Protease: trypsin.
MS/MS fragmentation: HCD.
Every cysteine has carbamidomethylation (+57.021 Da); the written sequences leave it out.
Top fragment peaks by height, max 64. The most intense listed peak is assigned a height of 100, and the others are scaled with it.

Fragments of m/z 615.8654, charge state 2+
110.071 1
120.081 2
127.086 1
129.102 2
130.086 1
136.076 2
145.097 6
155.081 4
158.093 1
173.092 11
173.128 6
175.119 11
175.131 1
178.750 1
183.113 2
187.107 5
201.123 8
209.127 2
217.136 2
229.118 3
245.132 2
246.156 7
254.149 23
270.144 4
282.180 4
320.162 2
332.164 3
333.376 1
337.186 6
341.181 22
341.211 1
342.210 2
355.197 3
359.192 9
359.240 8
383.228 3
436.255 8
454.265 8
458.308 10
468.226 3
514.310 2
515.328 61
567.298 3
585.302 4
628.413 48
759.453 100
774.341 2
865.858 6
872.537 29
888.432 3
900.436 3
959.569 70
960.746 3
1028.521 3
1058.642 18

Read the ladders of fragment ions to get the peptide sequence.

With a charge of 2+, the precursor at m/z 615.8654 amounts to 1229.716 Da as a neutral molecule.

y ions, from the C-terminus, starting at water plus a proton (19.018):
y1 175.119: +156.101 = R
y2 246.156: +71.037 = A
y3 359.240: +113.084 = L/I
y4 458.308: +99.068 = V
y5 515.328: +57.020 = G
y6 628.413: +113.085 = L/I
y7 759.453: +131.040 = M
y8 872.537: +113.084 = L/I
y9 959.569: +87.032 = S
y10 1058.642: +99.073 = V
From the end of the y ladder to the whole peptide (MH+): 172.08 = tentatively A + T, order unknown

Reading the b ions from the N-terminus, with a proton (1.007) as the start:
b2 173.092: +172.085 = tentatively A + T, order unknown
b4 359.192: +186.100 = tentatively S + V, order unknown

Result: <gap 172.085>VSLMLGVLAR, incomplete where a mass is shown. L stands for leucine or isoleucine, which have the same mass.

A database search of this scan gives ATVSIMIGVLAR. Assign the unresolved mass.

AT accounts for the 172.085 gap (calc. 172.085).
The whole peptide comes to 1229.717 Da, against 1229.716 measured.

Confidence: 0.99
Explained peaks: 175.119 y1 +R; 246.156 y2 +A; 359.240 y3 +L; 458.308 y4 +V; 515.328 y5 +G; 628.413 y6 +I; 759.453 y7 +M; 872.537 y8 +I; 959.569 y9 +S; 1058.642 y10 +V; 173.092 b2 +AT; 359.192 b4 +VS; 158.093 y1-NH3; 342.210 y3-NH3; 155.081 b2-H2O; 254.149 b3-H2O; 341.181 b4-H2O; 454.265 b5-H2O; 585.302 b6-H2O; 145.097 a2; 173.128 TV-CO internal; 183.113 TV-H2O internal; 187.107 VS internal; 201.123 TV internal; 217.136 IM-CO internal; 245.132 IM internal; 332.164 SIM internal